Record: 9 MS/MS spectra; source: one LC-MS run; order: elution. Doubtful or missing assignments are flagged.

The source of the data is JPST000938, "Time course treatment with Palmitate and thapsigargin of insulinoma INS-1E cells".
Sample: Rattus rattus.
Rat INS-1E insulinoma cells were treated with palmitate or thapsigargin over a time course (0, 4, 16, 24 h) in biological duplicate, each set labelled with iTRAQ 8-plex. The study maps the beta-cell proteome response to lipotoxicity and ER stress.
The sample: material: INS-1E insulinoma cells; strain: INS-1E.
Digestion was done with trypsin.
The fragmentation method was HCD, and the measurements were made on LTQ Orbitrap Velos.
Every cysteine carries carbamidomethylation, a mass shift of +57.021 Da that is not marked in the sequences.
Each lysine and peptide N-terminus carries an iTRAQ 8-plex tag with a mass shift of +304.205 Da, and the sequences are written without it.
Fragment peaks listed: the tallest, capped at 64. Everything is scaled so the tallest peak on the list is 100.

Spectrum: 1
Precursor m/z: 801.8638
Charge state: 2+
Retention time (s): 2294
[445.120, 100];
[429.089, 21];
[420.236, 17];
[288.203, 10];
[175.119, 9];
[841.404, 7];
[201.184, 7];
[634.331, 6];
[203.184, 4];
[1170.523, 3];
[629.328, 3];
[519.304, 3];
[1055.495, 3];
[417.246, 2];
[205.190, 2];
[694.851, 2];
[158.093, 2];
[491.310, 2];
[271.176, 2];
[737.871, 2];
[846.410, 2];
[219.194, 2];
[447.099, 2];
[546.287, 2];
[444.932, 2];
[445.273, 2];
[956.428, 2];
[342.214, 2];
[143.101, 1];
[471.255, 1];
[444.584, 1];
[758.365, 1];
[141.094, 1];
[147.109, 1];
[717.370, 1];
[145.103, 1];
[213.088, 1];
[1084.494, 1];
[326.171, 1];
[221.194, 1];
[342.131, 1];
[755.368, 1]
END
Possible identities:
- DVDM[Oxidation]EM[Oxidation]EEIR (fairly confident)
Peak labels:
y1-NH3: 158.09
y1: 175.12
y2-NH3: 271.18
y2: 288.20
y3: 417.25
b1: 420.24
a2: 491.31
b2: 519.30
y4: 546.29
y5-CH4SO: 629.33
b3: 634.33
b4-CH4SO: 717.37
y6-CH4SO: 758.37
b5-CH4SO: 846.41

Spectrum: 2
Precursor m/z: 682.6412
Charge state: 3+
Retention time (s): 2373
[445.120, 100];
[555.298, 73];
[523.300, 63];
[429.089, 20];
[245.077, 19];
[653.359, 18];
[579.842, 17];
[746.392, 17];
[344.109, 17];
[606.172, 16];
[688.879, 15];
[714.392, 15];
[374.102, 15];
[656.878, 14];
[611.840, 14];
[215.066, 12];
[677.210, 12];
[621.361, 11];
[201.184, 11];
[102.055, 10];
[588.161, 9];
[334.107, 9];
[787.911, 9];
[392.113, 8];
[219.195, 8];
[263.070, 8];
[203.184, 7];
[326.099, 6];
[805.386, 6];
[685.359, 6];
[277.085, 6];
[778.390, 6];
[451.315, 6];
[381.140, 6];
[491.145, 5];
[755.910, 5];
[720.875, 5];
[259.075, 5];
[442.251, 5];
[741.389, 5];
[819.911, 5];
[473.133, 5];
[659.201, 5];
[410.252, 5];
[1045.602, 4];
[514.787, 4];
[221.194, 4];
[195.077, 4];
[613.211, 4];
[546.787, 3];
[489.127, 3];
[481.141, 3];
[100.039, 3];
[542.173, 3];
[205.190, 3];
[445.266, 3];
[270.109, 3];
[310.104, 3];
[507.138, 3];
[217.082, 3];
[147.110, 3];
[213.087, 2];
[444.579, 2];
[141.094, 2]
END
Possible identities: unknown

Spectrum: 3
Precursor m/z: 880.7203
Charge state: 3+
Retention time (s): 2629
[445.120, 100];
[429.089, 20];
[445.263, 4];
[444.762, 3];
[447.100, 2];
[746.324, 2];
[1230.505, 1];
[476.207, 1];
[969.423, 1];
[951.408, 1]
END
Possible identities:
- CSDSQSLEGAAPEEEPCAENR (tentative)
Peak labels:
y6: 746.32
b6-H2O: 951.41
b6: 969.42
y10: 1230.51

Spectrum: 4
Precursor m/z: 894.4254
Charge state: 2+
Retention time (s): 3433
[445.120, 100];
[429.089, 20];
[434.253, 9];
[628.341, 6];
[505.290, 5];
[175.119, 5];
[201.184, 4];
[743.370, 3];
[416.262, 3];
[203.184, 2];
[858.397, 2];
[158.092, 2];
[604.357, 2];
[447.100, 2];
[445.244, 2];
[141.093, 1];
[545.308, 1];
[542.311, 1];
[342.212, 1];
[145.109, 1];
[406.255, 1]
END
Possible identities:
- EAVFDDDM[Oxidation]EQLR (confident)
Peak labels:
y1-NH3: 158.09
y1: 175.12
a1: 406.26
y3: 416.26
b1: 434.25
b2: 505.29
y4: 545.31
b3: 604.36
y5-CH4SO: 628.34
y6-CH4SO: 743.37
y7-CH4SO: 858.40

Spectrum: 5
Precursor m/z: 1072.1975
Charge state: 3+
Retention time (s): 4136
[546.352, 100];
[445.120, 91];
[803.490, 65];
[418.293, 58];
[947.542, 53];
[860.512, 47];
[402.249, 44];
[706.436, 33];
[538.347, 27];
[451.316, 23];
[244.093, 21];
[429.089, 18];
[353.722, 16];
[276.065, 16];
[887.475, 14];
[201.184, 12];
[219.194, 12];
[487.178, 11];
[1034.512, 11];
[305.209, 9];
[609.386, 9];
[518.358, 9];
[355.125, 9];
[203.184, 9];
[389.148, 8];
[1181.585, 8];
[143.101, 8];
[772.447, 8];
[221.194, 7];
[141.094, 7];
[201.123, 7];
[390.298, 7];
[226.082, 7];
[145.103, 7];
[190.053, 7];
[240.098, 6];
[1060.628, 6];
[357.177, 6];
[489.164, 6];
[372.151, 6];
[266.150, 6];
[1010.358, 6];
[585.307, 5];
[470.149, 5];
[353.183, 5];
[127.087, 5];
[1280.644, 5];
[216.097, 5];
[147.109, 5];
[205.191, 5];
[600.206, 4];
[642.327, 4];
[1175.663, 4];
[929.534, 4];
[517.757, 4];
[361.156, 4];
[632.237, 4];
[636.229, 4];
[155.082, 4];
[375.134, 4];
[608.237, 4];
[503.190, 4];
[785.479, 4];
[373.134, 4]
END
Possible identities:
- IQPEDM[Oxidation]FVCDINEQDISGPPASK (confident)
Peak labels:
internal GP-CO: 127.09
internal GP: 155.08
internal IS: 201.12
internal NE-CO: 216.10
internal NE-H2O: 226.08
internal NE: 244.09
internal PPA: 266.15
internal CD: 276.07
whole tag: 305.21
internal PPAS: 353.18
y4 2+: 353.72
internal EQD-H2O: 355.13
internal INE: 357.18
internal NEQ: 372.15
internal EQD: 373.13
internal VCD: 375.13
internal CDI: 389.15
a1: 390.30
y5 2+: 402.25
b1: 418.29
y1: 451.32
internal NEQD: 487.18
internal PEDM[Oxidation]: 489.16
internal CDIN: 503.19
a2: 518.36
y2: 538.35
b2: 546.35
y3: 609.39
internal PEDM[Oxidation]F: 636.23
y4: 706.44
b4: 772.45
y5-H2O: 785.48
y5: 803.49
y6: 860.51
b5: 887.48
y7-H2O: 929.53
y7: 947.54
b6: 1034.51
y8: 1060.63
y9: 1175.66
b7: 1181.59
b8: 1280.64

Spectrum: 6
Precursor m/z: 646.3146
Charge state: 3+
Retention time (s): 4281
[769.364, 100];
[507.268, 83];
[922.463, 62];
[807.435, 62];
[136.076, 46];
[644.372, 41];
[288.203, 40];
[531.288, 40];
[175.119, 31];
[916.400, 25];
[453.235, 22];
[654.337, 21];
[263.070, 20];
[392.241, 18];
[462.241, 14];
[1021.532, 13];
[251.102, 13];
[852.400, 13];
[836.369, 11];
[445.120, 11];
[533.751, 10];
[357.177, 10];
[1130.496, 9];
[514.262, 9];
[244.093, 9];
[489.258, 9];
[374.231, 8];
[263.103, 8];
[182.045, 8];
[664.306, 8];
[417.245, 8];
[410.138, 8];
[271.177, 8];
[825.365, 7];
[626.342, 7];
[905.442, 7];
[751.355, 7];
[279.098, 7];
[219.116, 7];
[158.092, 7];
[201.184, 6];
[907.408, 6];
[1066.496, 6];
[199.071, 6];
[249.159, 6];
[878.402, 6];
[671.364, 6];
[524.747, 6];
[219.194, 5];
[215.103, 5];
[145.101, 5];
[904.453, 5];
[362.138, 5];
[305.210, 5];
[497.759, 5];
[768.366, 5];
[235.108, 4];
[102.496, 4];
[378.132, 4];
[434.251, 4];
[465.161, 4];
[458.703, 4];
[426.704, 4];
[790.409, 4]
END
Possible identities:
- SDFDM[Oxidation]VDYLNELR (confident)
Peak labels:
Y immonium: 136.08
y1-NH3: 158.09
y1: 175.12
internal VD: 215.10
internal DF-CO: 235.11
internal NE: 244.09
internal DY-CO: 251.10
internal DM[Oxidation]: 263.07
internal DF: 263.10
y2-NH3: 271.18
internal DY: 279.10
y2: 288.20
whole tag: 305.21
internal LNE: 357.18
internal DM[Oxidation]V: 362.14
internal DFD: 378.13
b1: 392.24
internal FDM[Oxidation]: 410.14
y3: 417.25
b2-H2O: 489.26
b2: 507.27
y4-NH3: 514.26
y4: 531.29
a3: 626.34
y5: 644.37
b3: 654.34
b4-H2O: 751.36
b4: 769.36
y6-NH3: 790.41
y6: 807.44
b5-CH4SO: 852.40
y7-H2O: 904.45
y7-NH3: 905.44
b5: 916.40
y7: 922.46
y8: 1021.53
b7-CH4SO: 1066.50
b7: 1130.50

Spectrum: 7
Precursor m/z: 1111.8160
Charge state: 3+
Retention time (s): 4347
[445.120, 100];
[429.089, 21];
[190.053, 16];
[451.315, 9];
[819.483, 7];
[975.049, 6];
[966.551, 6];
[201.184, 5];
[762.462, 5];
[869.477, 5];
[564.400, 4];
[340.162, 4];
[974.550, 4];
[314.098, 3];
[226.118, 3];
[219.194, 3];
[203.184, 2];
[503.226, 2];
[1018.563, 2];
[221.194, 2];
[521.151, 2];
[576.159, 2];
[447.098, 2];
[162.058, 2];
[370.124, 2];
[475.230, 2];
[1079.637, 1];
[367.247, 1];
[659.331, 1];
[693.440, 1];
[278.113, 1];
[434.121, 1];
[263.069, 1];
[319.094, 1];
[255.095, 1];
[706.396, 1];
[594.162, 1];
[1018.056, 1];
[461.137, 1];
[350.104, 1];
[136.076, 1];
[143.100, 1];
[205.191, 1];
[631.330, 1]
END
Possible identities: unassigned

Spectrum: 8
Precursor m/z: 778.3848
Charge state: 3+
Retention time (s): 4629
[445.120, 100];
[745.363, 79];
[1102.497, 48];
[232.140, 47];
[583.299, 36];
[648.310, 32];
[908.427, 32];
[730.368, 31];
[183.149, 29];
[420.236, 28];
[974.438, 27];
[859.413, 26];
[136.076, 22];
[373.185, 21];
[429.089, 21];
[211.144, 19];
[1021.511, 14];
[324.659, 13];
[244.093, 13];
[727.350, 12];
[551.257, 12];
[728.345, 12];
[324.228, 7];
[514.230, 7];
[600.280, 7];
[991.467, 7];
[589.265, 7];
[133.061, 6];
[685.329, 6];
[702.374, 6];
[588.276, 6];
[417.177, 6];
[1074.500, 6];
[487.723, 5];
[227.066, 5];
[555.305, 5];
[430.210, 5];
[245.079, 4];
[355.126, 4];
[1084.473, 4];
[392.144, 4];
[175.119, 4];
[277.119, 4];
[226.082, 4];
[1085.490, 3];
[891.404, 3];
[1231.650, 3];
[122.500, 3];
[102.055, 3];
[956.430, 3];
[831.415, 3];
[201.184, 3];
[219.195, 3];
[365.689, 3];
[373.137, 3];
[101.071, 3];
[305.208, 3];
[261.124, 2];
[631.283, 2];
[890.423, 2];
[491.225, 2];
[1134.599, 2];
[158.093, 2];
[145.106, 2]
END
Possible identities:
- DYFEDQPLLYPPGFDGR (confident)
Peak labels:
Q immonium: 101.07
E immonium: 102.06
Y immonium: 136.08
y1-NH3: 158.09
y1: 175.12
internal PL-CO: 183.15
internal PL: 211.14
internal ED-H2O: 227.07
y2: 232.14
internal DQ: 244.09
internal ED: 245.08
internal YP: 261.12
internal FE: 277.12
whole tag: 305.21
internal PLL: 324.23
y6 2+: 324.66
internal EDQ-H2O: 355.13
internal EDQ: 373.14
y7 2+: 373.19
internal FED: 392.14
internal PGFD: 417.18
b1: 420.24
internal PPGFD: 514.23
y5: 551.26
a2: 555.31
b2: 583.30
y6-NH3: 631.28
y6: 648.31
a3: 702.37
y7-H2O: 727.35
y7-H2O iso1: 728.35
b3: 730.37
y7: 745.36
a4: 831.42
b4: 859.41
y8-H2O: 890.42
y8-NH3: 891.40
y8: 908.43
b5-H2O: 956.43
b5: 974.44
y9: 1021.51
a6: 1074.50
b6: 1102.50
y10: 1134.60
y11: 1231.65

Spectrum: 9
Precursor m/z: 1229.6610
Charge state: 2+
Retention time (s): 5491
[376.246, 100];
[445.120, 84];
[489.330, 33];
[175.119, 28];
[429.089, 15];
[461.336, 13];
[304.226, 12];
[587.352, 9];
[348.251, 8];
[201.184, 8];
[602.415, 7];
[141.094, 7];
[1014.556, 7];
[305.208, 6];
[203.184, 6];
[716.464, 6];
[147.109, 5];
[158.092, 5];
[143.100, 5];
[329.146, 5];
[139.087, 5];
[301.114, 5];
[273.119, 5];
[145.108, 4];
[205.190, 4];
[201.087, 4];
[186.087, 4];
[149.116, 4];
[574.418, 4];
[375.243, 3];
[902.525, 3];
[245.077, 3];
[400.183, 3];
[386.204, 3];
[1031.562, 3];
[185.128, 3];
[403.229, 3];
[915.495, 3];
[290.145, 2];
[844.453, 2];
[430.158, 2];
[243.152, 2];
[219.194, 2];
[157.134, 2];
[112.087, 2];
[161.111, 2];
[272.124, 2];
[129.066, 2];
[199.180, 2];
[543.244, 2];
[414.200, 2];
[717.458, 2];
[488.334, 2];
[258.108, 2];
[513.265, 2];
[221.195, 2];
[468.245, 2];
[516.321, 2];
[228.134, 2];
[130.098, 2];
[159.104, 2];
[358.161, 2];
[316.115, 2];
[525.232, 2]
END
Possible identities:
- ALINADELANDVAGAEALLDR (confident)
Peak labels:
R-NH3 immonium: 112.09
internal AG: 129.07
internal LA-CO: 157.13
y1-NH3: 158.09
y1: 175.12
internal LA: 185.13
internal NA: 186.09
internal AE: 201.09
internal IN: 228.13
internal DE: 245.08
internal GAE: 258.11
internal AEA: 272.12
y2-NH3: 273.12
y2: 290.15
internal NAD: 301.11
whole tag: 305.21
internal ADE: 316.12
internal NDV: 329.15
a1: 348.25
internal DEL: 358.16
b1: 376.25
y3-NH3: 386.20
internal ANDV: 400.18
y3: 403.23
internal INAD: 414.20
internal NADE: 430.16
a2: 461.34
b2: 489.33
y4: 516.32
a3: 574.42
y5: 587.35
b3: 602.42
b4: 716.46
b4 iso1: 717.46
y8: 844.45
b6: 902.53
y9: 915.50
y10: 1014.56
b7: 1031.56